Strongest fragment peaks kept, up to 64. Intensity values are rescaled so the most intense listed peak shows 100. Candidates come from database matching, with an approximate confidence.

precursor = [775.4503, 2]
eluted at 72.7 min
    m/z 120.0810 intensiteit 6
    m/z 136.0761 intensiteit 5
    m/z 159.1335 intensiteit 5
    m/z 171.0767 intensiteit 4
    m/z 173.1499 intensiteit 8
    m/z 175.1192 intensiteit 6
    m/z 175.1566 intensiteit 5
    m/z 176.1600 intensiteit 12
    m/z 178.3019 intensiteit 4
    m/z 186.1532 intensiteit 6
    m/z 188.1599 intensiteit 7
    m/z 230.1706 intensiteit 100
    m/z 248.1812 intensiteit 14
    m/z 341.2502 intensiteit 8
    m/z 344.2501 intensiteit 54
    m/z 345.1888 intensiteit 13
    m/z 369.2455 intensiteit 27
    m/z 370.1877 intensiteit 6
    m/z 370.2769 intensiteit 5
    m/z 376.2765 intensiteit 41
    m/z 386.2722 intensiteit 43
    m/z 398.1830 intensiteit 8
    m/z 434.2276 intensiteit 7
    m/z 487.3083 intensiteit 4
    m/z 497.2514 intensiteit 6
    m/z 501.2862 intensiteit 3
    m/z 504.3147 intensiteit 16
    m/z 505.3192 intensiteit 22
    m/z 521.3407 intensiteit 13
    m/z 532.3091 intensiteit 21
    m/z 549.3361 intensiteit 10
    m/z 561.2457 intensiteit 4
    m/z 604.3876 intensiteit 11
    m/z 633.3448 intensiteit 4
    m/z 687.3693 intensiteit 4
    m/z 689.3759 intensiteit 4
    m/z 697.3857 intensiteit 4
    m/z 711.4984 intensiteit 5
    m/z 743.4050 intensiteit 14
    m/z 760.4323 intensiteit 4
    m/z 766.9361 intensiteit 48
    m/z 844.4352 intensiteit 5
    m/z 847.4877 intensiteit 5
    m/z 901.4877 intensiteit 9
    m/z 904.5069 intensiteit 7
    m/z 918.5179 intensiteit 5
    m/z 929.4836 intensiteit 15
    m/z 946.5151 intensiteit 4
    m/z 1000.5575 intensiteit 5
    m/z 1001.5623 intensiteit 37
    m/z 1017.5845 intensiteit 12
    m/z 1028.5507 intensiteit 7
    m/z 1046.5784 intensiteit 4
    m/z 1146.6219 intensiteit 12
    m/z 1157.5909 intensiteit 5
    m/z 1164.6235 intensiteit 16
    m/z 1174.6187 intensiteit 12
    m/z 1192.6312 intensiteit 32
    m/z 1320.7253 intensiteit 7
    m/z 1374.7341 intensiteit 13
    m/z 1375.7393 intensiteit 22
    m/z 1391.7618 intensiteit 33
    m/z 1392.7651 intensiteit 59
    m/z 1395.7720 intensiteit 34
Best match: [TMT6plex]-RYPGGWVEK[TMT6plex]
Posterior probability: 99%
Bonds covered: 8 of 8 | Source protein: Sodium/potassium-transporting ATPase subunit alpha-2 (Atp1a2, Q6PIE5) | Residues: 1008-1016 | Protein's organism: Mus musculus | Order not shown by the fragments: none
Marked peaks:
- Imm-Y, 136.0761
- cleaved tag, 230.1706
- y1+, 376.2765
- b1+, 386.2722
- int(PGGW), 398.1830
- y2-H2O+, 487.3083
- int(PGGWV), 497.2514
- y7++, 501.2862
- y2+, 505.3192
- a2+, 521.3407
- b2-NH3+, 532.3091
- b2+, 549.3361
- y3+, 604.3876
- b5-NH3+, 743.4050
- b5+, 760.4323
- precursor-NH3++, 766.9361
- y5+, 847.4877
- y6+, 904.5069
- a6+, 918.5179
- b6-NH3+, 929.4836
- b6+, 946.5151
- y7+, 1001.5623
- b7-NH3+, 1028.5507
- y8-H2O+, 1146.6219
- b8-NH3+, 1157.5909
- y8+, 1164.6235
- b8+, 1174.6187

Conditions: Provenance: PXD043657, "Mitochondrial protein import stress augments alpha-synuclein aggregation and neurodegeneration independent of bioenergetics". The material is from Mus musculus. The sample: material: spinal cord, Triton X-100 insoluble fraction; extract: 0.5% Triton X-100 insoluble fraction. Proteolysis was carried out with trypsin. Data were collected on Orbitrap Fusion Lumos.